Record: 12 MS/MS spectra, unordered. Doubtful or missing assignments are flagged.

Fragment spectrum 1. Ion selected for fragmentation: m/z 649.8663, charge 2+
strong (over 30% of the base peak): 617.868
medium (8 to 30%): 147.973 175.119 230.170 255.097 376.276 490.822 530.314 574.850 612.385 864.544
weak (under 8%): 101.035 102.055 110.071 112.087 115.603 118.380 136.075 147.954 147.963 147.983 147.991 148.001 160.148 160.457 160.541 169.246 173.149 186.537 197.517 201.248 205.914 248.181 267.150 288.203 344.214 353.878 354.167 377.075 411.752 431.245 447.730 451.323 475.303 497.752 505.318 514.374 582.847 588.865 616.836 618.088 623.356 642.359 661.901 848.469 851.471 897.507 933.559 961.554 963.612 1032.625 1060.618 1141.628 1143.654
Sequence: no reliable match

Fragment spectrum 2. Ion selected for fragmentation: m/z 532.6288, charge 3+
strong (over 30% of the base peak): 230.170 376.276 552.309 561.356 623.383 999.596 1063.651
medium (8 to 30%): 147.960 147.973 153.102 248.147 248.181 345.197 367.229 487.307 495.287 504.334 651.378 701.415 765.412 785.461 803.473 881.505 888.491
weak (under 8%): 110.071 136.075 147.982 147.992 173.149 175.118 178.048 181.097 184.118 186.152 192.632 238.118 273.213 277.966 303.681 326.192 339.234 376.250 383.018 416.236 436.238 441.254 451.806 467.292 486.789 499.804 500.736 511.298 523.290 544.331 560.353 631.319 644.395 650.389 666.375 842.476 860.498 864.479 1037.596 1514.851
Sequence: none found

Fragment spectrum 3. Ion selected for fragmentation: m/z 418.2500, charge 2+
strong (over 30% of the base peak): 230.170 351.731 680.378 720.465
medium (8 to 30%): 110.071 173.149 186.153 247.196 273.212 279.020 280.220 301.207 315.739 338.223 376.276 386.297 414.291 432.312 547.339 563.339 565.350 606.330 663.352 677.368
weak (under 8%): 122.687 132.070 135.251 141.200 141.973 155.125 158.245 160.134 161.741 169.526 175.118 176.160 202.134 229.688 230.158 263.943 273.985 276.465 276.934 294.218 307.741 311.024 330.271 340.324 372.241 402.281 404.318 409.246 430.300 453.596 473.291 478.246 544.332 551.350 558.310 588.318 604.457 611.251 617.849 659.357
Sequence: none found

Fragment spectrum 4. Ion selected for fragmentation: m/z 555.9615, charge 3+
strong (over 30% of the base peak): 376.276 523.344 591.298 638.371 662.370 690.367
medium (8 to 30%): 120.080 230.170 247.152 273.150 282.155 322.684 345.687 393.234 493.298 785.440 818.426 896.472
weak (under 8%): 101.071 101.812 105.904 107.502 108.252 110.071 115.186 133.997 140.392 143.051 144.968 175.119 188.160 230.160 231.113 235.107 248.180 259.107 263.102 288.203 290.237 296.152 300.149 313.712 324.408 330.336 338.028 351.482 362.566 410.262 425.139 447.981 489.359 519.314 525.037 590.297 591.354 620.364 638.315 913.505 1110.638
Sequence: unassigned

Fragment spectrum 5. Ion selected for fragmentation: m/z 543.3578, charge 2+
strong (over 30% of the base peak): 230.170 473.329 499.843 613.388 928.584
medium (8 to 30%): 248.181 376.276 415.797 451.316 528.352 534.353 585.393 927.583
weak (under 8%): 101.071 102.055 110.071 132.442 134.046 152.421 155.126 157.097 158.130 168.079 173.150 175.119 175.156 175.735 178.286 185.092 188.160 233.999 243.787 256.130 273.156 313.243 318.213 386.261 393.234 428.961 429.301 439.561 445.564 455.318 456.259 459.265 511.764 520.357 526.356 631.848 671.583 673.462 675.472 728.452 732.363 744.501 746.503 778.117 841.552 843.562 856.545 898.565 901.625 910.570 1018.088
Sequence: unidentified

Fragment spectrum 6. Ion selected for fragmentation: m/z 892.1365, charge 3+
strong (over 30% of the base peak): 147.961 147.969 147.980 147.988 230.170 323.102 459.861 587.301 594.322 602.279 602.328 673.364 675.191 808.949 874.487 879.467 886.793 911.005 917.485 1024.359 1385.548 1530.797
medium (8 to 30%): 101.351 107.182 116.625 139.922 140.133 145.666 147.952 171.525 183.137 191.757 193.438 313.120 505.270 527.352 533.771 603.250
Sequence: [+229.1629]-NAGDK[+229.1629]ENAGTNINPFAPGVSSR (90%)
Calculated monoisotopic mass: 2673.3876 Da
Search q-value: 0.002
Interpreted peaks: 230.170 = intact tag, 505.270 = y5, 587.301 = b4, 594.322 = b7^2, 602.328 = y6, 673.364 = y7, 879.467 = b13^2, 917.485 = y9, 1530.797 = b11

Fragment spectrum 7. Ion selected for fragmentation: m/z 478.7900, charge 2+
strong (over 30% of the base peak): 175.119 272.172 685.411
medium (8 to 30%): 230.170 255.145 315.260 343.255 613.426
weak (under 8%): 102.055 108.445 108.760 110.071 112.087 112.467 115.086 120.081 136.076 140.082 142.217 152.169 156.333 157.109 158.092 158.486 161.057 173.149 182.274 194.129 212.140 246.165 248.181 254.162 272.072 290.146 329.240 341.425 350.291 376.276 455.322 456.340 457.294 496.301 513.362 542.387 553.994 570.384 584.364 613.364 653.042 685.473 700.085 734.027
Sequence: [+229.1629]-ILGGDPR (85%)
Calculated monoisotopic mass: 955.5654 Da
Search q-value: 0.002
Interpreted peaks: 112.087 = Imm-R-NH3, 157.109 = y1-H2O, 158.092 = y1-NH3, 175.119 = y1, 230.170 = intact tag, 254.162 = y2-H2O, 255.145 = y2-NH3, 272.172 = y2, 315.260 = a1, 343.255 = b1, 456.340 = b2, 513.362 = b3, 542.387 = a4, 570.384 = b4, 685.411 = b5

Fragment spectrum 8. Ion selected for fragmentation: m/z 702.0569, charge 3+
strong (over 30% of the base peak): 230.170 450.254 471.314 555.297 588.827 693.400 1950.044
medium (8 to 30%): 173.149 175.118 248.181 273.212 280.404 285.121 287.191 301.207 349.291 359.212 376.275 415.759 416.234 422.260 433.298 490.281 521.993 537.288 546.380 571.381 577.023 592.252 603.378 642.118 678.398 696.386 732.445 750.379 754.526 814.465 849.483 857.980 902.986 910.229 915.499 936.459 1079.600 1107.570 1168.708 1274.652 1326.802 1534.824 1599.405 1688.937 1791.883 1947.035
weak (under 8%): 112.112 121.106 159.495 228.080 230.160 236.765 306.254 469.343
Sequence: [+229.1629]-ADGK[+229.1629]PAGLWTTASSQR (95%)
Calculated monoisotopic mass: 2103.1478 Da
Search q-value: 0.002
Interpreted peaks: 175.118 = y1, 230.170 = intact tag, 273.212 = a1, 301.207 = b1, 415.759 = b4^2, 416.234 = b2, 696.386 = prec-NH3^3, 750.379 = y7, 814.465 = b12^2, 857.980 = b13^2, 936.459 = y8, 1168.708 = b8, 1274.652 = y12, 1688.937 = y14

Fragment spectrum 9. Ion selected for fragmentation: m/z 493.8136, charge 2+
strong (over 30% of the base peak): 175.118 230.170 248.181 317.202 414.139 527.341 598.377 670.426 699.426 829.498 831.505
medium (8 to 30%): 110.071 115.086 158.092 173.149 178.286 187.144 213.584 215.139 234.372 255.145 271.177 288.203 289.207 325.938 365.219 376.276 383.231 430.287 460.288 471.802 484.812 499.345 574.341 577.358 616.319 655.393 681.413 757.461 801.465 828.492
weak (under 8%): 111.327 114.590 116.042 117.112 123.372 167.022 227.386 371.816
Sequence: [+229.1629]-SPIATIR (55%)
Interpreted peaks: 158.092 = y1-NH3, 175.118 = y1, 187.144 = TI-CO internal, 215.139 = TI internal, 230.170 = intact tag, 271.177 = y2-NH3, 288.203 = y2, 289.207 = a1, 317.202 = b1, 383.231 = PIAT internal, 460.288 = y4, 484.812 = prec-H2O^2, 499.345 = a3, 527.341 = b3, 598.377 = b4, 670.426 = y6, 681.413 = b5-H2O, 699.426 = b5

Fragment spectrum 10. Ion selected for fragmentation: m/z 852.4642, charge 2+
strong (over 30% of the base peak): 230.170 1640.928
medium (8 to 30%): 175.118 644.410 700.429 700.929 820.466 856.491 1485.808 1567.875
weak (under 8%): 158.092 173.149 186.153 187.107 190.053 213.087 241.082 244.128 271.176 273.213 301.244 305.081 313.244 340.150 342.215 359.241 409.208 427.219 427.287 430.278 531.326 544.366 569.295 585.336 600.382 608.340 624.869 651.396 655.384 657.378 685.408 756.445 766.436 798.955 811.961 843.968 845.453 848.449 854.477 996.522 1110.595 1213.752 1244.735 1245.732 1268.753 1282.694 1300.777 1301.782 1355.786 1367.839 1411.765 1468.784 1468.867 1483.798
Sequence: unidentified

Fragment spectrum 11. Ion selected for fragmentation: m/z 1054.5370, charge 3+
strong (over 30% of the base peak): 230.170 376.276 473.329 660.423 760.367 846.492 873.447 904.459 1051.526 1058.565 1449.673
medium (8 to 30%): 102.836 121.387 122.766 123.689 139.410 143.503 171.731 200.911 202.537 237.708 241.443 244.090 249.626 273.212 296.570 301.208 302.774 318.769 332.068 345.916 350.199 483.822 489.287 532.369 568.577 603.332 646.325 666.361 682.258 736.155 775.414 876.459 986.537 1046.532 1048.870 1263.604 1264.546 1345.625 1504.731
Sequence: [+229.1629]-ASEENLLSSNSVPSADRDSSPTTNPK[+229.1629] (90%)
Calculated monoisotopic mass: 3160.5890 Da
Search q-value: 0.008
Interpreted peaks: 230.170 = intact tag, 273.212 = a1, 301.208 = b1, 376.276 = y1, 473.329 = y2, 489.287 = a3, 646.325 = b4, 666.361 = y10^2, 760.367 = b5, 873.447 = b6, 986.537 = b7, 1048.870 = prec-NH3^3

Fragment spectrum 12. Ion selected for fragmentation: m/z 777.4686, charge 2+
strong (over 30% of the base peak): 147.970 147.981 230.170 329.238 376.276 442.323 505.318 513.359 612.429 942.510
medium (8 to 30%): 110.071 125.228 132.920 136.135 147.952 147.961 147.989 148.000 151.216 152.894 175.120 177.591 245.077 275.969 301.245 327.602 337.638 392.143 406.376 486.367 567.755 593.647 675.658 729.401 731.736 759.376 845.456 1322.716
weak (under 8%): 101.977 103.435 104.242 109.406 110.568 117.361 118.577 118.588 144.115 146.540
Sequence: [+229.1629]-VLAVPGPADEK[+229.1629] (90%)
Calculated monoisotopic mass: 1552.9230 Da
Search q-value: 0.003
Interpreted peaks: 230.170 = intact tag, 245.077 = DE internal, 301.245 = a1, 329.238 = b1, 376.276 = y1, 442.323 = b2, 505.318 = y2, 513.359 = b3, 612.429 = b4, 845.456 = y6, 942.510 = y7

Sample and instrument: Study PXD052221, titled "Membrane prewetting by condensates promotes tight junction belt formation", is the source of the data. Sample from Canis lupus familiaris. Protease: trypsin. Instrument: Orbitrap Fusion Lumos.